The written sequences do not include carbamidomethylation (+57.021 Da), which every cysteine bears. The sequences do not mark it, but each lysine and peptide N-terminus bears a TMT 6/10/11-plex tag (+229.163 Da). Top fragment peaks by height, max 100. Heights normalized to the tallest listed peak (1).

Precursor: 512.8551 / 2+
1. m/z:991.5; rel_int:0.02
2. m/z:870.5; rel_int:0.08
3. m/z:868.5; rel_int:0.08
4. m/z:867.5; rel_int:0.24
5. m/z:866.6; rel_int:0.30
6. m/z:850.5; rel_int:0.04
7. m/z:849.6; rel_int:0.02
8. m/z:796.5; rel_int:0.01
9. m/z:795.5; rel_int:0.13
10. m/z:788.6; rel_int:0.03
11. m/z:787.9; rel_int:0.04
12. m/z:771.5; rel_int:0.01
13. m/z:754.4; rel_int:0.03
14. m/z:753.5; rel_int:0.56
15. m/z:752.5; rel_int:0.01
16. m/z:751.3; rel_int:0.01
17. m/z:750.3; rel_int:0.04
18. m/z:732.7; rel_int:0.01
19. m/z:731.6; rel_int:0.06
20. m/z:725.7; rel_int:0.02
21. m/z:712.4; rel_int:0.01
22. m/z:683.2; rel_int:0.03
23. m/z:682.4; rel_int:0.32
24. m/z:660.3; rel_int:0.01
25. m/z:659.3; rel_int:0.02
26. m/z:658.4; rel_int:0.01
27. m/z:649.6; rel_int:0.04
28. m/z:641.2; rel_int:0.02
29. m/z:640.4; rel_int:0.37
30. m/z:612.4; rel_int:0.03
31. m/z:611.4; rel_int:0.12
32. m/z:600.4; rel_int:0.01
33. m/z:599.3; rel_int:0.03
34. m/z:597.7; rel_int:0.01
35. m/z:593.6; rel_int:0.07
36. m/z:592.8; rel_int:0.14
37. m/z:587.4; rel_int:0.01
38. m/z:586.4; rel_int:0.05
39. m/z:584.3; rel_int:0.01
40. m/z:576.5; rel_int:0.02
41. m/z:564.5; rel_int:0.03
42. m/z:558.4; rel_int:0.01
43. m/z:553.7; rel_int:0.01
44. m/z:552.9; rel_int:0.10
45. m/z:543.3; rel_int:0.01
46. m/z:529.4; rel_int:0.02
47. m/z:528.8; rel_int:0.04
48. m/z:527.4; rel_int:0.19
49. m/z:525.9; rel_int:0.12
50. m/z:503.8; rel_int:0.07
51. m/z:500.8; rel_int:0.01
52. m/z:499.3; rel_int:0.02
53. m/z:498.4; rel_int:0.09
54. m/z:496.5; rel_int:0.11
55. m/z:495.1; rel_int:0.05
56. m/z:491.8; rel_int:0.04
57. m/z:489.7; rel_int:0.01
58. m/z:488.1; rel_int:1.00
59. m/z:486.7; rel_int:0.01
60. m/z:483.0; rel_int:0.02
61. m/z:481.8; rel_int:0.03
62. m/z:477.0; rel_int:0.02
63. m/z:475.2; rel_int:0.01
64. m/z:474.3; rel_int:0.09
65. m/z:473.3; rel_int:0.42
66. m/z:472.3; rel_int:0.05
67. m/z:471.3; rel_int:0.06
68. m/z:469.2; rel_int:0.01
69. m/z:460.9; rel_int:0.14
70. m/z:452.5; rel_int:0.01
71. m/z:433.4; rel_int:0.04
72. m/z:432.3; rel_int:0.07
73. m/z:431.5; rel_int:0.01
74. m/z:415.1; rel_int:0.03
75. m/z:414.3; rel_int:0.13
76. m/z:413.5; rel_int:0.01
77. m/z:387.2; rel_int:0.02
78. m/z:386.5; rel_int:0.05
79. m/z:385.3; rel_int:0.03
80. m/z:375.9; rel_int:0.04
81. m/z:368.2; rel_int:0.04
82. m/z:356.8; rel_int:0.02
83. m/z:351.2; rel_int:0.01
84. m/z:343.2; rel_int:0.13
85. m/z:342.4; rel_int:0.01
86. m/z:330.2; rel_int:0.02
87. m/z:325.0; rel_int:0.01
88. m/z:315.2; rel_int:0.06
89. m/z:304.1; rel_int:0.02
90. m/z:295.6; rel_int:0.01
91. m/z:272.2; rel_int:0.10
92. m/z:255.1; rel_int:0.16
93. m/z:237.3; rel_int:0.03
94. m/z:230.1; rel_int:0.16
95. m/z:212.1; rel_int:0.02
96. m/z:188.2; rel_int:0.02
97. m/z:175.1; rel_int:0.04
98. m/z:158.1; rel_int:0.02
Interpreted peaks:
y1 +R	175.1
y2 +P	272.2
y3 +L	385.3
y4 +I	498.4
y5 +L	611.4
y6 +A	682.4
b1 +L	343.2
b2 +A	414.3
b3 +L	527.4
b4 +I	640.4
b5 +L	753.5
b6 +P	850.5
y2-NH3	255.1
y3-NH3	368.2
a1	315.2
precursor-H2O++	503.8
b2 M+1	415.1
y5 M+1	612.4
b4 M+1	641.2
y6 M+1	683.2
b5 M+1	754.4
Sequence: LALILPR, secure, 98%
Modified residues: only the fixed ones | Formula: C46[13C]4H90N11[15N]O10 | Calculated monoisotopic mass: 1023.7007 Da | Mass error: -5.0 ppm | Matched intensity: 36% | Bond coverage: 6 of 6 | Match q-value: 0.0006

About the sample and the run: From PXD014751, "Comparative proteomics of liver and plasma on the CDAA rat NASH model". Sample source (organism): Rattus norvegicus. Digestion enzyme: trypsin. Tandem mass spectra were obtained on Orbitrap Fusion Lumos by means of CID fragmentation. The fragment scans are low resolution (about ±0.5 m/z).